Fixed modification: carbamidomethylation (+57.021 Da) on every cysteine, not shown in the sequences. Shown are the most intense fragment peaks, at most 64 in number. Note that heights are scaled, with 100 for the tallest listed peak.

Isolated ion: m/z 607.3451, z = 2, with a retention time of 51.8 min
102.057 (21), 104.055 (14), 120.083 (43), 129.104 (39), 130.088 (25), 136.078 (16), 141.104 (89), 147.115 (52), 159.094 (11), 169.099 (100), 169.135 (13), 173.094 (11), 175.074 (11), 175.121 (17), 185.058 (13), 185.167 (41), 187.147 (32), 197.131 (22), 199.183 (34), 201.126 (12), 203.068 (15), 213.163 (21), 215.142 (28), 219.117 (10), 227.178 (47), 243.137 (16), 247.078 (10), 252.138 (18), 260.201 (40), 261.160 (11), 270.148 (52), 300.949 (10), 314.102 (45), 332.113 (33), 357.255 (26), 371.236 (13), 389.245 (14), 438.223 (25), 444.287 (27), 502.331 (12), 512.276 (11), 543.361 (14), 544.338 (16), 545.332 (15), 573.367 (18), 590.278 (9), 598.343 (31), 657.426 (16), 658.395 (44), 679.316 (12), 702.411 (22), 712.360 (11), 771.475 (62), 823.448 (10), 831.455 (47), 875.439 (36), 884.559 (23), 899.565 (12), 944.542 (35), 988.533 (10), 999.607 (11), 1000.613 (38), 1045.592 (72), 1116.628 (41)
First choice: PATLEEALEIK
Conf.: near certain
Elemental formula: C54H92N12O19 | Calculated monoisotopic mass: 1212.6602 Da | Mass error: +12.7 ppm | Backbone bonds with an ion: 10 of 10 | Taxon: Carnobacterium maltaromaticum | Neutral mass: 1212.676 Da | Termini: one end was not made by the enzyme
Fragment ions: 102.057 -> immonium E; 129.104 -> y1-H2O; 130.088 -> y1-NH3; 141.104 -> a2; 147.115 -> y1; 169.099 -> b2; 173.094 -> internal AT; 187.147 -> internal TL-CO; 197.131 -> internal TL-H2O; 215.142 -> internal TL; 243.137 -> internal LE; 252.138 -> b3-H2O; 260.201 -> y2; 270.148 -> b3; 371.236 -> y3-H2O; 389.245 -> y3; 502.331 -> y4; 512.276 -> b5; 573.367 -> y5; 598.343 -> precursor-H2O++; 702.411 -> y6; 712.360 -> b7; 831.455 -> y7; 944.542 -> y8; 1045.592 -> y9; 1116.628 -> y10

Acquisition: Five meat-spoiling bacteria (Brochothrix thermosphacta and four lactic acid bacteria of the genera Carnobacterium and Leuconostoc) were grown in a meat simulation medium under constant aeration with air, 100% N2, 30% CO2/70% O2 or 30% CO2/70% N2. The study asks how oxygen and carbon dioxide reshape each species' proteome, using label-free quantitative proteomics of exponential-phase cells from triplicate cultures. Sample details: material: bacterial cells; medium: meat simulation medium; time: exponential growth phase. The peptides come from proteins digested with trypsin. MS/MS on Q Exactive HF-X, fragmentation by HCD.